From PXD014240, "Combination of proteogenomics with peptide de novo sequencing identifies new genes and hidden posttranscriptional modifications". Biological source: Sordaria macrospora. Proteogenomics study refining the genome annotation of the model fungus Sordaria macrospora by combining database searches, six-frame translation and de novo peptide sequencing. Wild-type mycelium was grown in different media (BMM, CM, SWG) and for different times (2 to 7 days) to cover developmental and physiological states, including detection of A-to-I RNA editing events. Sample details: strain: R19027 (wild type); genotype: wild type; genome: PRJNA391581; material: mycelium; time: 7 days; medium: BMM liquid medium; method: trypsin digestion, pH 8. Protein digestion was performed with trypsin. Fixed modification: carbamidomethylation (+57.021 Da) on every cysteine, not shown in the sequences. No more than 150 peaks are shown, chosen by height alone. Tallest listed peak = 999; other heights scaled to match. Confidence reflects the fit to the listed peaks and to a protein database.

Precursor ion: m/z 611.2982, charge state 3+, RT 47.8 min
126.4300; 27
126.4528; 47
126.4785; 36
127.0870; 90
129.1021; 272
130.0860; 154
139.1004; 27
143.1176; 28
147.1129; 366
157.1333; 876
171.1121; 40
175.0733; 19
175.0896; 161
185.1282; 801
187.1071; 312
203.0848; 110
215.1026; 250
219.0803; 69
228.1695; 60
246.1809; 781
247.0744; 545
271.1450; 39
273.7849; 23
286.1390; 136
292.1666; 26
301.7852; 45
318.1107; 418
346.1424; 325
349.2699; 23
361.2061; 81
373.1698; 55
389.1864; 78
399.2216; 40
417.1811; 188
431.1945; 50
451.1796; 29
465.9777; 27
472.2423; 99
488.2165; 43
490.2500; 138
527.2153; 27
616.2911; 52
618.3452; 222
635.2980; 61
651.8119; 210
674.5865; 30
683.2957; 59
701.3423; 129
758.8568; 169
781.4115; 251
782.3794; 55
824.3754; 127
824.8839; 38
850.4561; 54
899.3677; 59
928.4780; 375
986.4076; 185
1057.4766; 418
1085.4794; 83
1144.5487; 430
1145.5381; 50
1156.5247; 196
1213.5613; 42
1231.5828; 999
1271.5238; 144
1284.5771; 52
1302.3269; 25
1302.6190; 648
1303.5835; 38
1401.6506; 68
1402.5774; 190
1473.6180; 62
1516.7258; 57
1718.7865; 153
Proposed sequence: IAMDVASSEFYKEDVK
Estimated confidence: 99%
Formula: C81H126N18O28S
Precursor mass error: +1.0 ppm
Explained intensity: 81%
Backbone bonds with an ion: 14 of 15
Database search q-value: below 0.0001
Protein's organism: Sordaria macrospora
Stretches of unproven order: S8-E9
Fragment matches: y1-H2O = 129.1021 | y1-NH3 = 130.0860 | VA-CO internal = 143.1176 | y1 = 147.1129 | a2 = 157.1333 | VA internal = 171.1121 | AM-CO internal = 175.0896 | b2 = 185.1282 | DV-CO internal = 187.1071 | AM internal = 203.0848 | DV internal = 215.1026 | MD-CO internal = 219.0803 | y2-H2O = 228.1695 | y2 = 246.1809 | MD internal = 247.0744 | DVA internal = 286.1390 | YK internal = 292.1666 | AMD internal = 318.1107 | MDV internal = 346.1424 | y3 = 361.2061 | KED internal = 373.1698 | AMDV internal = 417.1811 | b4 = 431.1945 | SSEF internal = 451.1796 | y4-H2O = 472.2423 | y4 = 490.2500 | SEFY internal = 527.2153 | y10++ = 616.2911 | y5 = 618.3452 | y11++ = 651.8119 | y12++ = 701.3423 | y13++ = 758.8568 | y6 = 781.4115 | y14++ = 824.3754 | y14++ M+1 = 824.8839 | y7 = 928.4780 | y9 = 1144.5487 | y10-H2O = 1213.5613 | y10 = 1231.5828 | y11 = 1302.6190 | y13 = 1516.7258 | y15 = 1718.7865